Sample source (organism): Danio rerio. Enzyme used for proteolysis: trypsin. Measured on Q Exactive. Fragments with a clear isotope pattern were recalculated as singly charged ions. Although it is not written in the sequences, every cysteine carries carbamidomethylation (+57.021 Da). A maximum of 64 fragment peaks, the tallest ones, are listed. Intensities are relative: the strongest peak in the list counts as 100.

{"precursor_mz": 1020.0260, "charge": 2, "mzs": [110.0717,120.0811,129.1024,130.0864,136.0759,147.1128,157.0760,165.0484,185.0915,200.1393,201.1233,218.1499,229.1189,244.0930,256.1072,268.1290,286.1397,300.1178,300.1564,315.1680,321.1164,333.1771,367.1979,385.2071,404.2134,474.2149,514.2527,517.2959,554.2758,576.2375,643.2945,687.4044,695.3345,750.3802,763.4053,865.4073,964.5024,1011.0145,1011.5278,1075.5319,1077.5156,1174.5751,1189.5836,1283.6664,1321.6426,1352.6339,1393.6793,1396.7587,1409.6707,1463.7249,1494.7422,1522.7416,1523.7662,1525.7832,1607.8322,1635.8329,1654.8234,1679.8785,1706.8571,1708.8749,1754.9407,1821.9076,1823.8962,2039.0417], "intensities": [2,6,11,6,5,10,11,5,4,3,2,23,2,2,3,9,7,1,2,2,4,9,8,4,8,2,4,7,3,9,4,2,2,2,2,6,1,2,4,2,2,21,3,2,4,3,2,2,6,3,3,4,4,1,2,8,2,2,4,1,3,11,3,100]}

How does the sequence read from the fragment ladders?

The neutral mass calculated from the precursor m/z 1020.0260 and charge 2+ is 2038.037 Da.

With water plus a proton (19.018) as the starting point, the y ladder from the C-terminus reads:
y1 147.1128: +128.0950 = K
y2 218.1499: +71.0371 = A
y3 333.1771: +115.0272 = D
y4 404.2134: +71.0363 = A
y5 517.2959: +113.0825 = L/I
y7 687.4044: +170.1085 = maybe A + V, or G + L/I; order not shown
y9 964.5024: +277.0980 = maybe N + Y; order not shown
y11 1283.6664: +319.1640 = maybe R + Y; order not shown
y12 1396.7587: +113.0923 = L/I
y13 1525.7832: +129.0245 = E
y14 1654.8234: +129.0402 = E
From the end of the y ladder to the whole peptide (MH+): 384.22 = unidentified residues

In the b series, reading runs from the N-terminus and begins at a proton (1.007):
b2 185.0915: +184.0842 = maybe P + S; order not shown
b3 286.1397: +101.0482 = T
b4 385.2071: +99.0674 = V
b5 514.2527: +129.0456 = E
b6 643.2945: +129.0418 = E
b? 1075.5319: +432.2374 = unidentified residues
b? 1189.5836: +114.0517 = N
b? 1352.6339: +163.0503 = Y
b? 1409.6707: +57.0368 = G
b? 1522.7416: +113.0709 = L/I
b? 1635.8329: +113.0913 = L/I
b? 1706.8571: +71.0242 = A
MH+ minus water minus the last b ion: 314.18 = maybe K + W; order not shown

Sequence with mass gaps: {184.0842}TVEEL{319.1640}NYGLLADAK. Read L as L or I.

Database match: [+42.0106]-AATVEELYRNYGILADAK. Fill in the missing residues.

[+42.0106]-AA accounts for the 184.0842 gap (calc. 184.085).
YR accounts for the 319.1640 gap (calc. 319.164).
The whole peptide comes to 2038.037 Da, against 2038.037 measured.

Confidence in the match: high
Assigned peaks:
y1-H2O+: 129.1024
y1-NH3+: 130.0864
Y immonium: 136.0759
y1+: 147.1128
b2+: 185.0915
y2-H2O+: 200.1393
y2-NH3+: 201.1233
y2+: 218.1499
int. VE: 229.1189
b3-H2O+: 268.1290
b3+: 286.1397
int. LAD: 300.1564
y3-H2O+: 315.1680
y3+: 333.1771
b4-H2O+: 367.1979
b4+: 385.2071
y4+: 404.2134
b5+: 514.2527
y5+: 517.2959
b6+: 643.2945
y7+: 687.4044
y13++: 763.4053
y9+: 964.5024
precursor-H2O++: 1011.0145
precursor-NH3++: 1011.5278
b9+: 1075.5319
b10+: 1189.5836
y11+: 1283.6664
b11+: 1352.6339
y12+: 1396.7587
b12+: 1409.6707
b13+: 1522.7416
y13+: 1525.7832
a14+: 1607.8322
b14+: 1635.8329
y14+: 1654.8234
b15+: 1706.8571
b16+: 1821.9076
precursor+: 2039.0417